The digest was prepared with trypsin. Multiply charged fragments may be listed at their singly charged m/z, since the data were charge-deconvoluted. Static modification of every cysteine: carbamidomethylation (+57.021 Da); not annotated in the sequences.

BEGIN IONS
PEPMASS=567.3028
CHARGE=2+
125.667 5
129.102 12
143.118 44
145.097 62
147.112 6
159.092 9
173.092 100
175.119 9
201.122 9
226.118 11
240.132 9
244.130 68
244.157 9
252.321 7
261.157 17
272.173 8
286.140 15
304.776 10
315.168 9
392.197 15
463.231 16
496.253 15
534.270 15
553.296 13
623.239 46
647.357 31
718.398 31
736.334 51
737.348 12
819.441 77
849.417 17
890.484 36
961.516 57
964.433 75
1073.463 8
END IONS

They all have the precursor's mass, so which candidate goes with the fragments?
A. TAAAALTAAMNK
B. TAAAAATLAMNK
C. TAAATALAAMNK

C; TAAATALAAMNK. Matches among the b and y ions: 11 for A, 10 for B and 13 for C.

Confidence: 99%
Matched peaks:
mz,ion
129.102,y_1-18
145.097,a_2
147.112,y_1
173.092,b_2
226.118,b_3-18
244.130,b_3
261.157,y_2
315.168,b_4
392.197,y_3
463.231,y_4
534.270,y_5
647.357,y_6
718.398,y_7
819.441,y_8
890.484,y_9
961.516,y_10